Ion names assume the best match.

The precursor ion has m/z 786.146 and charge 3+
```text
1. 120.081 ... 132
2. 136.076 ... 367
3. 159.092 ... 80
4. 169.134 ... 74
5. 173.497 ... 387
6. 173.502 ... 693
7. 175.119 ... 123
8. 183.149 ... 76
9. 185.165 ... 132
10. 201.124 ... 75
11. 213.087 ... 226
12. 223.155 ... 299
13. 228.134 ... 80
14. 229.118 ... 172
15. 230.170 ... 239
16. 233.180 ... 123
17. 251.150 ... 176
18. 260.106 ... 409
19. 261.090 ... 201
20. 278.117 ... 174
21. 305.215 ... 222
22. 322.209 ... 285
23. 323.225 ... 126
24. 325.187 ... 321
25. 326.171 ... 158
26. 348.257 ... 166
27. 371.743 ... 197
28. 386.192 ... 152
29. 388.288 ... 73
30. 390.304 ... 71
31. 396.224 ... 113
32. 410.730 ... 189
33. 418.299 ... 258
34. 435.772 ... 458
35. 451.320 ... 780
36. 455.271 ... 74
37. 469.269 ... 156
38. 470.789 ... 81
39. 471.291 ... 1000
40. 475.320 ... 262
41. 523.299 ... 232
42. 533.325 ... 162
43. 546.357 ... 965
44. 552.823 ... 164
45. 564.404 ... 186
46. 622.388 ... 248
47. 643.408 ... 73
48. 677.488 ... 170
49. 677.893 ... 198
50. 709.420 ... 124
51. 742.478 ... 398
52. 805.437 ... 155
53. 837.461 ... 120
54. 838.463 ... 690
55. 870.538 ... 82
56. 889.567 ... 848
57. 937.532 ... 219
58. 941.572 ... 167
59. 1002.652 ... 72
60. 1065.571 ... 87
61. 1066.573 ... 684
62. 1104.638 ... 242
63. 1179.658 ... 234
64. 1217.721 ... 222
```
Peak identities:
451.320	y1
564.404	y2
677.488	y3
889.567	y5
1002.652	y6
475.320	b2
546.357	b3
643.408	b4
742.478	b5
870.538	b6
941.572	b7
1104.638	b8
1217.721	b9
677.893	b10²⁺
325.187	internal-PVQ
326.171	internal-IPD
396.224	internal-APVQ
136.076	Imm-Y
305.215	cleaved tag
Likeliest peptide: [TMTpro]-GLAPVQAYLHIPDIIK[TMTpro] [0.99]
Calculated monoisotopic mass: 2355.4175 Da | Intensity explained: 36% | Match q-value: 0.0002 | Species: Rattus norvegicus | Residues the ladder does not order: G1-L2, P12-D13

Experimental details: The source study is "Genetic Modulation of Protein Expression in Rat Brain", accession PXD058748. The sample was sourced from Rattus norvegicus. The sample: material: whole brain. Digestion was done with trypsin. These are HCD spectra acquired on Orbitrap Fusion.